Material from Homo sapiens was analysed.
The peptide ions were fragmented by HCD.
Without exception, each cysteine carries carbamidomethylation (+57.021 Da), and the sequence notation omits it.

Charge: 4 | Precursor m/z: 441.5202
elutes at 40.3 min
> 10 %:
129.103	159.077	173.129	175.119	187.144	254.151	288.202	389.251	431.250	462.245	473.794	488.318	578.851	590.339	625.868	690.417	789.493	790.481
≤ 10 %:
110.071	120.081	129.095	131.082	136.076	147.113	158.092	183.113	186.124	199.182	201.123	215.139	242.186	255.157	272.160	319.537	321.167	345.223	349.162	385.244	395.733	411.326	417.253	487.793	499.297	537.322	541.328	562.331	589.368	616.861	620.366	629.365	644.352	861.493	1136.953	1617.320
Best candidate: ASLLKPGGHLVTTVTLR (prob. 99%)
PTMs: none
Monoisotopic mass: 1762.0465 Da
Precursor error: +2.9 ppm
Share of listed intensity explained: 75%
Bond coverage: 12 of 16
Source protein: Indolethylamine N-methyltransferase (INMT, O95050)
Residues: 184-200
Protein's organism: Homo sapiens
Order not fixed by the main ion series: A1-S2, P6-H9
Fragment assignments:
y3: 389.251
y6: 690.417
b9^2: 431.250
y1: 175.119
y4: 488.318
y12^2: 625.868
y7: 789.493
b12-H2O^2: 578.851
b3-H2O: 254.151
internal SL-CO: 173.129
y2: 288.202
internal PGGHL: 462.245
internal TL-CO: 187.144
b2: 159.077
internal SL: 201.123
b3: 272.160
b10^2: 487.793
immonium H: 110.071
a2: 131.082
y5: 589.368
internal PGGH: 349.162
y12-H2O^2: 616.861
b9: 861.493
b13-H2O^2: 629.365
b11^2: 537.322
b4: 385.244
internal TL: 215.139
y1-NH3: 158.092
internal LK: 242.186
y3-H2O^2: 186.124
internal SL-H2O: 183.113